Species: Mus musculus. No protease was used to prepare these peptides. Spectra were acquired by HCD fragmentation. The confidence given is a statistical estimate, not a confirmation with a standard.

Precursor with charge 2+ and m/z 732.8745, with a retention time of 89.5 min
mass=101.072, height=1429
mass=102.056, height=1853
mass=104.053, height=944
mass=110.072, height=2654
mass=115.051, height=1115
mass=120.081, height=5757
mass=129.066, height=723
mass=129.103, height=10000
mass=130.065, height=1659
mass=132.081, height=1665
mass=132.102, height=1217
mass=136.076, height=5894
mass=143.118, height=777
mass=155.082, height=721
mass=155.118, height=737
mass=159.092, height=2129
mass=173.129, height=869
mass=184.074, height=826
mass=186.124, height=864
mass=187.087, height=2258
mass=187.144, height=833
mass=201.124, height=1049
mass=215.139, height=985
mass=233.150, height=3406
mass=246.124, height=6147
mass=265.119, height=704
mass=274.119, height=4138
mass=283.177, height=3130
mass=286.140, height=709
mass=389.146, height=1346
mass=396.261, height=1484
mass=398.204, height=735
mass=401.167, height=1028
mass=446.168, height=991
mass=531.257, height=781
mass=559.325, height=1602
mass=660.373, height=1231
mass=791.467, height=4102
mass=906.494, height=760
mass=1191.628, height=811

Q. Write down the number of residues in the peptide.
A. 13 residues long.

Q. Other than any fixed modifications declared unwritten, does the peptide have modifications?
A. Nope.

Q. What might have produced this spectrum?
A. SWDGLDPGKLYTL
Confidence: 0.99

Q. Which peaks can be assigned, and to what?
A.
132.102 → y1
136.076 → imm(Y)
159.092 → imm(W)
215.139 → y2-H2O
233.150 → y2
246.124 → a2
274.119 → b2
283.177 → internal PGK
286.140 → internal DGL
389.146 → b3
396.261 → internal PGKL
398.204 → internal DPGK
401.167 → internal DGLD
446.168 → b4
559.325 → internal PGKLY
660.373 → internal PGKLYT
791.467 → y7
906.494 → y8
1191.628 → y11

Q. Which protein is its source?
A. Phosphatidylethanolamine-binding protein 1 (Pebp1, P70296), residues 54 to 66; it is shared, with other genes numbering 1.

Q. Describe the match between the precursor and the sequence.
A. Compared with the calculated m/z (732.8721), the error amounts to +3.3 ppm.

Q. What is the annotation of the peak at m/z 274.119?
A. Peak at m/z 274.119, assigned b2: the first 2 residues (SW), charge 1+.